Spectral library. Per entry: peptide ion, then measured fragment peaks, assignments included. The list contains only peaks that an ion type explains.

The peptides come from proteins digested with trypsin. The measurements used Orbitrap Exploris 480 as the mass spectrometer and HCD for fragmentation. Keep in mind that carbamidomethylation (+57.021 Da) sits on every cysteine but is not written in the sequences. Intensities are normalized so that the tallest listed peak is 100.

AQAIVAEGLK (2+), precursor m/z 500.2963
```
102.055	15 immonium E
129.102	100 y1-H2O
130.086	30 y1-NH3
147.113	48 y1
172.108	6 a2
183.076	29 b2-NH3
200.103	57 b2
271.140	24 b3
317.218	12 y3
446.262	7 y4
455.769	8 y9-H2O++
517.296	22 y5
616.366	27 y6
666.342	8 b7-NH3
729.450	25 y7
800.487	76 y8
911.523	11 y9-NH3
```
Match probability: 0.99

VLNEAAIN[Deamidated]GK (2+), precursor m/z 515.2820
```
102.055	7 immonium E
129.102	51 y1-H2O
130.086	11 y1-NH3
147.113	21 y1
185.165	100 a2
186.123	6 y2-H2O
187.107	7 y2-NH3
200.139	10 internal LN-CO
204.134	19 y2
213.160	38 b2
216.098	7 internal NE-CO
228.133	10 internal LN
244.092	14 internal NE
315.129	9 internal NEA
319.161	41 y3
327.203	8 b3
386.166	16 internal NEAA
432.246	18 y4
503.283	18 y5
506.770	7 prec-NH3++
574.320	28 y6
703.362	19 y7
799.391	7 y8-H2O
800.379	12 y8-NH3
817.404	77 y8
930.489	17 y9
```
Match probability: 0.99